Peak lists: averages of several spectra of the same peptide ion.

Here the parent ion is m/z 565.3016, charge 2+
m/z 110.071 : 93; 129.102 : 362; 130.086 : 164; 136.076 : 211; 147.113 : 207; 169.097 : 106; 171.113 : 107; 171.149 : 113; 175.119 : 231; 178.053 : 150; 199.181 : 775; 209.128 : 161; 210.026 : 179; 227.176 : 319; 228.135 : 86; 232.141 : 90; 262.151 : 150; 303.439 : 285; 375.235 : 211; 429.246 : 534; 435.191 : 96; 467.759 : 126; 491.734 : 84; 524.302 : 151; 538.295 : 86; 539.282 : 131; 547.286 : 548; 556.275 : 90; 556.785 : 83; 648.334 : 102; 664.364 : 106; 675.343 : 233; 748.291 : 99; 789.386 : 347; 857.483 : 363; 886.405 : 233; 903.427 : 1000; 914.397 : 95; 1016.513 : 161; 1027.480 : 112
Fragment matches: 175.119 y1+ +R, 262.151 y2+ +S, 375.235 y3+ +I, 547.286 y5+ +GD, 675.343 y6+ +Q, 789.386 y7+ +N, 903.427 y8+ +N, 1016.513 y9+ +L, 227.176 b2+ +IL, 886.405 y8-NH3+, 199.181 a2+, 556.785 prec-NH3++, 228.135 internal-LN
Sequence: ILNNQGDISR
Assignment confidence: 0.99
Backbone bonds with an ion: 8 of 9 | Stretches of unproven order: G6-D7

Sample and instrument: Derived from Escherichia coli. The experiment used HCD for fragmentation.